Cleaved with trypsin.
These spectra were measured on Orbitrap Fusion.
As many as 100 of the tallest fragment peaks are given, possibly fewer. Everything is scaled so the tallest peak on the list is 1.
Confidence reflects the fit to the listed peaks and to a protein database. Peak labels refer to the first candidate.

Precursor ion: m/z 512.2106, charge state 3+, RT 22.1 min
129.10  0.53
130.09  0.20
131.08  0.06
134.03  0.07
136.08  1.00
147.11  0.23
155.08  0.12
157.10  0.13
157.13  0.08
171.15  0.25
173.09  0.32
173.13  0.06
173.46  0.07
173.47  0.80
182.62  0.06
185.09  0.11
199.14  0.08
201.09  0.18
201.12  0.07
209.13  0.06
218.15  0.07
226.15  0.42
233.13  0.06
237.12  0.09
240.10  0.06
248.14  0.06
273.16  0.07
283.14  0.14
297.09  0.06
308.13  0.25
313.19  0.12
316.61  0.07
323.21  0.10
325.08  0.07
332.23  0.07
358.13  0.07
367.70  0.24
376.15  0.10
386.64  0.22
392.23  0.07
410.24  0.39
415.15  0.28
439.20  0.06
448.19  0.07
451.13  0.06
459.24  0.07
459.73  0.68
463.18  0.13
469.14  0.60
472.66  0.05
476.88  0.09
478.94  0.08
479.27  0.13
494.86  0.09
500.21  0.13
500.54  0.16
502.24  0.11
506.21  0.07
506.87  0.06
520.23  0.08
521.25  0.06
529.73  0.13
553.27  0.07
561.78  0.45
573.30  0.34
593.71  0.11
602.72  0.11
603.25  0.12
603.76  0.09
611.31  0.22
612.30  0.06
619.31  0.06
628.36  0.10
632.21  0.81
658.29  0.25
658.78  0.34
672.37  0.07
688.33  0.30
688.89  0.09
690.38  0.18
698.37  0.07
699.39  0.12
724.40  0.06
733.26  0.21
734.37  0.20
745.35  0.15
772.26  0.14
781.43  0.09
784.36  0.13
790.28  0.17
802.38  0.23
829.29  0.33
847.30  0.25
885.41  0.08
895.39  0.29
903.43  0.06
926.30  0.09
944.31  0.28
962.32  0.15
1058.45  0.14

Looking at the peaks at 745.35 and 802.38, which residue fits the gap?
The gap is 57.03, which matches glycine (G), residue mass 57.02.

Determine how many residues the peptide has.
13 amino acid residues.

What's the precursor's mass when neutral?
That works out to 1533.610 Da: (m/z − 1.00728) × 3.

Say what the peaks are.
y1 = 147.11; y2 = 308.13; y3 = 469.14; y4 = 632.21; y4^2+ = 316.61; y5 = 733.26; y6 = 790.28; y7 = 847.30; y8 = 962.32; b2 = 226.15; b3 = 313.19; b3^2+ = 157.10; b4 = 410.24; b5 = 573.30; b6 = 688.33; b7 = 745.35; b8 = 802.38; b9 = 903.43; y1-H2O = 129.10; y1-NH3 = 130.09; y3-H2O = 451.13; y5-H2O^2+ = 358.13; y6-H2O = 772.26; y6-H2O^2+ = 386.64; y7-H2O = 829.29; y7-H2O^2+ = 415.15; y8-H2O = 944.31; y8-H2O^2+ = 472.66; y10-H2O^2+ = 602.72; b2-NH3 = 209.13; b4-H2O = 392.23; b8-H2O = 784.36; b9-H2O = 885.41; precursor-H2O^3+ = 506.21; internal PS = 185.09; internal YC[Carboxymethyl]-CO = 297.09; internal YC[Carboxymethyl] = 325.08; internal PYD = 376.15; internal SPYD = 463.18; imm(Y) = 136.08

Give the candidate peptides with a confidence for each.
KPSPYDGGTYC[Carboxymethyl]C[Carboxymethyl]K
Est. probability: 99%